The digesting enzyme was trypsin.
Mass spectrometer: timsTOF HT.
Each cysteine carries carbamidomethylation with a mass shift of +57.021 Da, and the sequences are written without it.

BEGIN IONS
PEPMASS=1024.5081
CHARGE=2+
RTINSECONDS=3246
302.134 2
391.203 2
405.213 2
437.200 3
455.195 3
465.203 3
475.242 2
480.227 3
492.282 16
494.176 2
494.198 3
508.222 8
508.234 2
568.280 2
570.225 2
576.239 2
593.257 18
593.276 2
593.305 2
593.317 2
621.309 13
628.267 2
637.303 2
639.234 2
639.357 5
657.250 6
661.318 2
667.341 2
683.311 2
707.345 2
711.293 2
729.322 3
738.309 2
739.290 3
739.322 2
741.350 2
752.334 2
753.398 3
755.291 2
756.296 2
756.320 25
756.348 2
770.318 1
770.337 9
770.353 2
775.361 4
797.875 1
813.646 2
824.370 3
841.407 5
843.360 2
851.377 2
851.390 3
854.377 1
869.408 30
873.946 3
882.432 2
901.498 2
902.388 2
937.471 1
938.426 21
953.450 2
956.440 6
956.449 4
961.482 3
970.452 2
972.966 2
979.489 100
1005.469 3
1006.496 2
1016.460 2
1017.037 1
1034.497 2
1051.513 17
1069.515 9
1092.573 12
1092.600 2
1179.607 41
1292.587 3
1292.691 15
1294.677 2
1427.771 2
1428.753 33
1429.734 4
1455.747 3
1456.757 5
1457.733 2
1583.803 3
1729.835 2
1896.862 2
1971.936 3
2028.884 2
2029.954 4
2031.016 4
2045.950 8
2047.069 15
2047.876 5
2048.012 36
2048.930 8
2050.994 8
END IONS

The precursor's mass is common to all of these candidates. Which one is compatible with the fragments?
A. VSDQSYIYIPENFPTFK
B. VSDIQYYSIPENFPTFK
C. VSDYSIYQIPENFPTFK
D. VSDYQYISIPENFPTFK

The answer is VSDYQYISIPENFPTFK, option D. The number of matched b and y ions is 10 for A, 12 for B, 12 for C and 18 for D.

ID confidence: high, 99%
Fragment annotation:
y8	979.489
y10	1179.607
precursor	2048.012
b7	869.408
b6	756.320
b8-H2O	938.426
b5	593.257
b9-H2O	1051.513
y4	492.282
y11	1292.691
y9	1092.573
b9	1069.515
b8	956.440
y5	639.357
y12 13C	1456.757
a7	841.407
y13	1583.803
b4	465.203
a4	437.200
y6	753.398
b7-H2O	851.390
y12	1455.747
y8-H2O	961.482
int(YQY)	455.195
y14++	873.946
b6-NH3	739.290
b3	302.134
y14-NH3	1729.835
y7	882.432
b6-H2O	738.309
int(YQYI)	568.280
b5-NH3	576.239
int(QYI)	405.213